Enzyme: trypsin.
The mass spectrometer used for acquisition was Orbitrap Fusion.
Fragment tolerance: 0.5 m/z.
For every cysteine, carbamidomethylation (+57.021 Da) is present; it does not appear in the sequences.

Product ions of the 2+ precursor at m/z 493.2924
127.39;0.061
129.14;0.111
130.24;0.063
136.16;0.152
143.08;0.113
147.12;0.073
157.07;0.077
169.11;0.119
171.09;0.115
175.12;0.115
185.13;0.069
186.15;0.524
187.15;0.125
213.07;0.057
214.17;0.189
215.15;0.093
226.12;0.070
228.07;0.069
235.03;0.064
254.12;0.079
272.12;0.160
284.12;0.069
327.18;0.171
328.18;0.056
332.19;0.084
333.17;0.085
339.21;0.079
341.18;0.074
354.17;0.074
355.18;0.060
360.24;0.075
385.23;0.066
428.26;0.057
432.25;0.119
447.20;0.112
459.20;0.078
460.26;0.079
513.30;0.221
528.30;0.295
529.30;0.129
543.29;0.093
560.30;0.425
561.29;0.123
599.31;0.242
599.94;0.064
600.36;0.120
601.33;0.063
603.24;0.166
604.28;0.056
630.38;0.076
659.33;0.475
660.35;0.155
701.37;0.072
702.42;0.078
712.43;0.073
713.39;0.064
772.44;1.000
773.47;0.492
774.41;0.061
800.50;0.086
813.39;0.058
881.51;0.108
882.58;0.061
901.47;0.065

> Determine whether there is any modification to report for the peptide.
No.

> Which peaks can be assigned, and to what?
y1-H2O: 157.07
y1: 175.12
a2: 186.15
b2: 214.17
b3: 327.18
y3: 333.17
y4: 432.25
y5-NH3: 543.29
y5: 560.30
y5 iso1: 561.29
y6: 659.33
y6 iso1: 660.35
y7: 772.44
y7 iso1: 773.47

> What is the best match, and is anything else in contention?
NVLVQVTGR
Conf.: 0.99

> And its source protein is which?
Secondary thiamine-phosphate synthase enzyme (Tery_2911, Q110J5), residues 137 to 145.

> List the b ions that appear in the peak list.
b2 and b3.